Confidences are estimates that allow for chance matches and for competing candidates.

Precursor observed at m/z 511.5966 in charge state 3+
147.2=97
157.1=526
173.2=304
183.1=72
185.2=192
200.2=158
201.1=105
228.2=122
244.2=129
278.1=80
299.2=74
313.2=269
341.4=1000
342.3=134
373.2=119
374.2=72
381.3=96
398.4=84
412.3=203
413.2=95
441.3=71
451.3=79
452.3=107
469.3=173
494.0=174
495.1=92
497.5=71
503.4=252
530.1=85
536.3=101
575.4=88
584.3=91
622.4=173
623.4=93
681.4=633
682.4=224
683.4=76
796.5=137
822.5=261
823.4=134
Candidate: AIQVYYNPDQPPK (confidence 99%)
Mods: none
Calculated monoisotopic mass: 1531.7671 Da
Precursor error: +0.6 ppm
Explained intensity: 55%
Bond coverage: 10 of 12
Ions assigned:
mz,ion
147.2,y1
244.2,y2
469.3,y4
584.3,y5
681.4,y6
398.4,y7 2+
185.2,b2
313.2,b3
412.3,b4
575.4,b5
451.3,y4-H2O
452.3,y4-NH3
157.1,a2
341.4,y6 2+ or y3
682.4,y6 iso1

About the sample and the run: Plasma-derived extracellular vesicles from P. vivax-infected liver-chimeric FRG huHep mice were profiled by proteomics. Mice were uninfected, infected by mosquito bite or intravenous sporozoites, and some were treated with MMV048, tafenoquine or DMSO to enrich latent hypnozoites. The aim is to find parasite proteins in EVs as hypnozoite biomarkers. Conditions of this sample: material: plasma extracellular vesicles. The digesting enzyme was trypsin. Mass spectrometer Orbitrap Fusion Lumos, fragmentation HCD. Fragment tolerance: 0.5 m/z.